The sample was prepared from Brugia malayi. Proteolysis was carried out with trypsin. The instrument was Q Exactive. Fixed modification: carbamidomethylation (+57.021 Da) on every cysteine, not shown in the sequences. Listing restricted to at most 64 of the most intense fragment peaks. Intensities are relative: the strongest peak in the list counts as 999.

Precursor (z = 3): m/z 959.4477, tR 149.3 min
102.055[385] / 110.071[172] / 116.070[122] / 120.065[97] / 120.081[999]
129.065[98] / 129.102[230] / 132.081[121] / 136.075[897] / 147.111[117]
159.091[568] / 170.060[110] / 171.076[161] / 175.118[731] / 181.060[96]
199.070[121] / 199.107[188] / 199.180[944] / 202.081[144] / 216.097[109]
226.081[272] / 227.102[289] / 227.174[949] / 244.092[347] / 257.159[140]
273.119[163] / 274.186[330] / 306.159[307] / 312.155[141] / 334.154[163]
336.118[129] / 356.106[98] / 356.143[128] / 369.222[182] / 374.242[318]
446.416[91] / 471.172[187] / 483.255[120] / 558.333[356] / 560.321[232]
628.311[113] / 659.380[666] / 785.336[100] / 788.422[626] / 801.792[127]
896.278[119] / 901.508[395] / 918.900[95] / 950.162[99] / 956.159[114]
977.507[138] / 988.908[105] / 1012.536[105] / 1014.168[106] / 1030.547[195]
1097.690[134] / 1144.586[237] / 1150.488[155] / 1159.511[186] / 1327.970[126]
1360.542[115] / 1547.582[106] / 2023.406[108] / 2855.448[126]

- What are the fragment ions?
  120.081 immonium F, 227.174 b2, 199.180 a2, 175.118 y1, 659.380 y6, 788.422 y7, 159.091 immonium W, 901.508 y8, 102.055 immonium E, 558.333 y5, 244.092 internal-EN, 274.186 y2, 374.242 b3, 306.159 internal-FW-28, 227.102 internal-PE, 226.081 internal-EN-18, 1144.586 y10, 560.321 b4, 1030.547 y9, 199.107 internal-PE-28, 471.172 internal-PEED, 273.119 internal-TGN, 334.154 internal-FW, 1150.488 y20-17^2, 202.081 internal-SN, 257.159 y2-17, 356.143 internal-PEE, 628.311 y11-18^2, 216.097 internal-EN-28, 1012.536 y9-18

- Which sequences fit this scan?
  IIFWPEEDENESNENELETGNIVR (confidence 0.99)

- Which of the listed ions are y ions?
  y1, y2, y5, y6, y7, y8, y9 and y10.

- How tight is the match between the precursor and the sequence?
  Calculated m/z: 959.4455; error: +2.2 ppm.